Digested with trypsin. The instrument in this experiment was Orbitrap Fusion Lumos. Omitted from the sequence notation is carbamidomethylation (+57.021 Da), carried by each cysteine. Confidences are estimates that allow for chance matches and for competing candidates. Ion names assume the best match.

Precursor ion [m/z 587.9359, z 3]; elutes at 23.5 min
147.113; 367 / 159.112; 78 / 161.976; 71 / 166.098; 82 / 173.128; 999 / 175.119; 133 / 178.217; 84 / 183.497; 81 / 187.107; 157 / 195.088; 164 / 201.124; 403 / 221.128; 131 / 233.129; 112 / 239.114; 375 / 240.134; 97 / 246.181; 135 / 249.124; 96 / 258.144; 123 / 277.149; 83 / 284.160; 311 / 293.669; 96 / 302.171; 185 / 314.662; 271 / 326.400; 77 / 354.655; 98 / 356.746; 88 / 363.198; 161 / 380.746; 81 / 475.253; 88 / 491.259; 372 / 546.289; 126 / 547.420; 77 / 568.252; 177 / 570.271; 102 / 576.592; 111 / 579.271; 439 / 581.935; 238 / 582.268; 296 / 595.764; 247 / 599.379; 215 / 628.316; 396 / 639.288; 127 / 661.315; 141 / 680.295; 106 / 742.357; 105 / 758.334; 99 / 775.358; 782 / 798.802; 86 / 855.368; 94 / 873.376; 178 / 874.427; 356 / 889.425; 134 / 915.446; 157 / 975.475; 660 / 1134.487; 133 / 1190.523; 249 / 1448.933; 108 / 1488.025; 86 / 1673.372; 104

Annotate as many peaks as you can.
628.316 (y5) | 239.114 (b2) | 491.259 (y4) | 582.268 (precursor-NH3+++) | 314.662 (y5++) | 1190.523 (y10) | 595.764 (y10++) | 581.935 (precursor-H2O+++) | 873.376 (b8) | 363.198 (y3) | 889.425 (y7) | 175.119 (y1) | 1134.487 (b10) | 680.295 (y12-NH3++) | 742.357 (y6) | 855.368 (b8-H2O)

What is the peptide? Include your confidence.
HTFSVGEDFNHQSTR
Posterior probability: 0.99
Likely co-fragmented peptide: SLTVNDANDVK/2 at m/z 588.30, with 147.113 (y1) | 201.124 (b2) | 246.181 (y2) | 302.171 (b3) | 475.253 (y4) | 546.289 (y5) | 661.315 (y6) | 775.358 (y7) | 874.427 (y8) | 975.475 (y9)